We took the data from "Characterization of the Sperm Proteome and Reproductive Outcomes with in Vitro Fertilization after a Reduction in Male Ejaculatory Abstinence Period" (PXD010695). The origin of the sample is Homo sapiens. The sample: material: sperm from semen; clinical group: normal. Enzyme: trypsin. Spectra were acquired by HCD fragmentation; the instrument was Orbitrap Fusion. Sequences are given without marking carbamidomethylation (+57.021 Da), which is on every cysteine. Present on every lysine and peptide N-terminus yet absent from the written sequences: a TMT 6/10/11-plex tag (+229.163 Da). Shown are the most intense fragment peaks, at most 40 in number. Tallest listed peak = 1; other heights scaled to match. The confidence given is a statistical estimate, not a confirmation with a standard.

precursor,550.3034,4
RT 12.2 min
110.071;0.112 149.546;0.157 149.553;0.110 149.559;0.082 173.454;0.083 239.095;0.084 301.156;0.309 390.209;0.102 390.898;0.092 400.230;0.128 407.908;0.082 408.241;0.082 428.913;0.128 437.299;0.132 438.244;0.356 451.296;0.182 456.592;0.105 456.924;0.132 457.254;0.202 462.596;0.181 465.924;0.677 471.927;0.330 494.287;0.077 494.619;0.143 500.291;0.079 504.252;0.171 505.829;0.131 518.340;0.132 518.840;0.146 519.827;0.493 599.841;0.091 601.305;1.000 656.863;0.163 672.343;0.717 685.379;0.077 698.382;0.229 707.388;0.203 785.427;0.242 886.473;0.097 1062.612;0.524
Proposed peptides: {"KSNIHCNTIAPNAGSR": 0.99}
Chemical formula: C86[13C]8H158N28[15N]2O28S | Calculated mass: 2197.1792 Da | Intensity explained: 58% | Cleavages seen: 9 of 15 | From protein: Peroxisomal multifunctional enzyme type 2 (HSD17B4, P51659) | Observed mass: 2197.184 Da
Assigned peaks:
110.071,immonium H
301.156,y6^2
390.209,y4
400.230,b6^3
438.244,b7^3
451.296,b4^2
471.927,b8^3
504.252,y5
519.827,b5^2
599.841,b6^2
601.305,y6
656.863,b7^2
672.343,y7
698.382,b8-H2O^2
707.388,b8^2
785.427,y8
886.473,y9